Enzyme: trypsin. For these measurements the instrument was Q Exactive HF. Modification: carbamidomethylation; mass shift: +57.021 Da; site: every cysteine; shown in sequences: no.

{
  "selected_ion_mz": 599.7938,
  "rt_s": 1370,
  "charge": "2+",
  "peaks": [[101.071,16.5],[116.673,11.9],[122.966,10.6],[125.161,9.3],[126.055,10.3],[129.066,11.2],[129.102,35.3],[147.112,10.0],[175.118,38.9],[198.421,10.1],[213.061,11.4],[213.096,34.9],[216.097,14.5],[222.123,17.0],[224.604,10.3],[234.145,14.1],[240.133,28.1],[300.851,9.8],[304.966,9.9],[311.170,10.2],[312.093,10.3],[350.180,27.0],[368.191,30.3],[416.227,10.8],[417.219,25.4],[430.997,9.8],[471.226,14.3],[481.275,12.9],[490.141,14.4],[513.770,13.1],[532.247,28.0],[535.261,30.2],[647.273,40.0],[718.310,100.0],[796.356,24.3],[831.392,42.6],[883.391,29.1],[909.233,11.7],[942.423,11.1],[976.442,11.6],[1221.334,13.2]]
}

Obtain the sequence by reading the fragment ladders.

For the precursor at m/z 599.7938 in charge state 2+, the neutral mass is 1197.573 Da.

y series, read from the C-terminus, starting from water plus a proton (19.018):
y1 175.118: +156.100 = R
y3 417.219: +242.101 = a gap that could be N + Q
y4 532.247: +115.028 = D
y5 647.273: +115.026 = D
y6 718.310: +71.037 = A
y7 831.392: +113.082 = L/I
What remains between the final y ion and the whole peptide (MH+)? 367.19 = an unread stretch

The b ladder begins at 1.007 (a proton) and is read from the N-terminus:
b 240.133: +239.126 = an unread stretch
b 368.191: +128.058 = Q
b 481.275: +113.084 = L/I

So far the sequence reads <gap 239.126>QLADD<gap 242.101>R, with masses in place of the unread parts. Mass does not tell L from I, so L stands for either.

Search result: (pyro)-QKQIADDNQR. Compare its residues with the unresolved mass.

(pyro)-QK weighs 239.127, for the gap of 239.126.
NQ weighs 242.102, for the gap of 242.101.
Whole peptide: calculated 1197.574 Da, measured 1197.573.

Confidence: high, 99%
Annotation: 101.071 -> Q immonium | 175.118 -> y1+ | 222.123 -> b2-H2O+ | 240.133 -> b2+ | 350.180 -> b3-H2O+ | 368.191 -> b3+ | 417.219 -> y3+ | 471.226 -> y8-H2O++ | 481.275 -> b4+ | 532.247 -> y4+ | 647.273 -> y5+ | 718.310 -> y6+ | 831.392 -> y7+ | 942.423 -> y8-NH3+